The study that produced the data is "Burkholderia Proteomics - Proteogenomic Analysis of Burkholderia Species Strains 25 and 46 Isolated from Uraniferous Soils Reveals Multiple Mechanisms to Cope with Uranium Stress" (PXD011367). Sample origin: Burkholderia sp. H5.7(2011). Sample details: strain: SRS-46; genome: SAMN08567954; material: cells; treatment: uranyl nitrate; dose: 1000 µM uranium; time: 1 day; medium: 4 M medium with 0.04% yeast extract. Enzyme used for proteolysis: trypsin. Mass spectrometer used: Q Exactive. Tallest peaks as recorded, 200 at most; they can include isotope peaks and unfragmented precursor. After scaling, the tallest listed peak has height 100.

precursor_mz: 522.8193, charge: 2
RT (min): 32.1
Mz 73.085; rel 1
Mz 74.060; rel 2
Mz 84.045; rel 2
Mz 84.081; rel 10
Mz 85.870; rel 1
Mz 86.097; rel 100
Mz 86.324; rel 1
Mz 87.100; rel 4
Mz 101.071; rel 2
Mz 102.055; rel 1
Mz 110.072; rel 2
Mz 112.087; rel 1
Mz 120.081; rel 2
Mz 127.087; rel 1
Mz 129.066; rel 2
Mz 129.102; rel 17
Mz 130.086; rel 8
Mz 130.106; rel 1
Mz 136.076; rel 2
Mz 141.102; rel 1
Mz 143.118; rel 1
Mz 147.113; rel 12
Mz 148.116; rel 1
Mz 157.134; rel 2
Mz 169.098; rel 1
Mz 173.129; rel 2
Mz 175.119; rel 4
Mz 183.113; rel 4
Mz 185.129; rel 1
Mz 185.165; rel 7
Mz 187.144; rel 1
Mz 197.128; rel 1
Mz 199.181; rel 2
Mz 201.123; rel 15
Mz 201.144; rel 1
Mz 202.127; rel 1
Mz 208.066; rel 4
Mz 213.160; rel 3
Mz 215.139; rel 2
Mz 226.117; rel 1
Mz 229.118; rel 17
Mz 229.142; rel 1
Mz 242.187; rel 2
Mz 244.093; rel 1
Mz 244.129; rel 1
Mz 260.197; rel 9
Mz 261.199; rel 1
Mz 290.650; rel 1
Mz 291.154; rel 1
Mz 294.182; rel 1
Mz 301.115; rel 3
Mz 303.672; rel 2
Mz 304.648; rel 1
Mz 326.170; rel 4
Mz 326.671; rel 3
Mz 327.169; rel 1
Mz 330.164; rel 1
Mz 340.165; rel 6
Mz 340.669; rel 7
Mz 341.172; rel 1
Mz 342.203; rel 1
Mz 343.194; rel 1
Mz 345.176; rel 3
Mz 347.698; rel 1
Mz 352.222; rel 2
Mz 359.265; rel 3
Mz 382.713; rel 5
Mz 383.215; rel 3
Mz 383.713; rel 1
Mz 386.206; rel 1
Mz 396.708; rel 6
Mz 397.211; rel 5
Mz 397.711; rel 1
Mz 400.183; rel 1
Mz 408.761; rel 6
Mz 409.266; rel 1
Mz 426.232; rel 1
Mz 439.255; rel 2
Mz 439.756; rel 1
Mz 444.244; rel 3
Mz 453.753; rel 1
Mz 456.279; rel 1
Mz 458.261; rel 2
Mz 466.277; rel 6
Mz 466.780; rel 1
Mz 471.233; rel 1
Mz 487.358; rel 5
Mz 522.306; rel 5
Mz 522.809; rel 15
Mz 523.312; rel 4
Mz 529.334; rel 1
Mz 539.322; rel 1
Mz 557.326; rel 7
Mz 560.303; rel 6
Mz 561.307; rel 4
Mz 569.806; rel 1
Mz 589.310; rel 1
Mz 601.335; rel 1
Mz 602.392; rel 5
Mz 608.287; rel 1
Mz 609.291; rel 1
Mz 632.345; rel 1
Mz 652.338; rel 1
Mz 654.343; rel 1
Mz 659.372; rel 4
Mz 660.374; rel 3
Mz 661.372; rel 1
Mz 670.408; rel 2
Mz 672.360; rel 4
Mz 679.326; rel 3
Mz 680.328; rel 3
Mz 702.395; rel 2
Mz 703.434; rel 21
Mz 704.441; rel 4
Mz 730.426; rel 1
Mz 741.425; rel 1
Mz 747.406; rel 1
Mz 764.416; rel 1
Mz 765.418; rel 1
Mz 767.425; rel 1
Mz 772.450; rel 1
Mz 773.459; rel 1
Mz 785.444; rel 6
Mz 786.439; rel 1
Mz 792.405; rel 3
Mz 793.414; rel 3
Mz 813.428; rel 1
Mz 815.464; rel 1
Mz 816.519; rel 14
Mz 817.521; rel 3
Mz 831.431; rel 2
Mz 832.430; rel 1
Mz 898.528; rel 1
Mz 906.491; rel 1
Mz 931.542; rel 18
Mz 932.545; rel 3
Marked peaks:
147.113: y1 +K
260.197: y2 +L
359.265: y3 +V
487.358: y4 +K
602.392: y5 +D
703.434: y6 +T
352.222: y6 2+
816.519: y7 +I
408.761: y7 2+
931.542: y8 +D
466.277: y8 2+
229.118: b2 +ID
342.203: b3 +I
785.444: b7
898.528: b8 +L
129.102: y1-H2O
130.086: y1-NH3
242.187: y2-H2O
767.425: b7-H2O
201.123: a2
185.165: internal VL-CO
187.144: internal IT-CO
197.128: internal IT-H2O
213.160: internal VL
215.139: internal IT
244.129: internal DK
327.169: internal TDK-H2O
330.164: internal DIT
345.176: internal TDK
444.244: internal TDKV
456.279: internal DKVL
458.261: internal ITDK
74.060: T immonium
84.081: K-NH3 immonium
86.097: L/I immonium
87.100: L/I immonium 13C
130.106: y1-H2O 13C
148.116: y1 13C
202.127: a2 13C
261.199: y2 13C
409.266: y7 2+ 13C
466.780: y8 2+ 13C
704.441: y6 13C
817.521: y7 13C
932.545: y8 13C
What it could be:
#1 IDITDKVLK | near certain, 99%
PTMs: none
Formula: C47H85N11O15
Calculated mass: 1043.6227 Da
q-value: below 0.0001
Observed mass: 1043.624 Da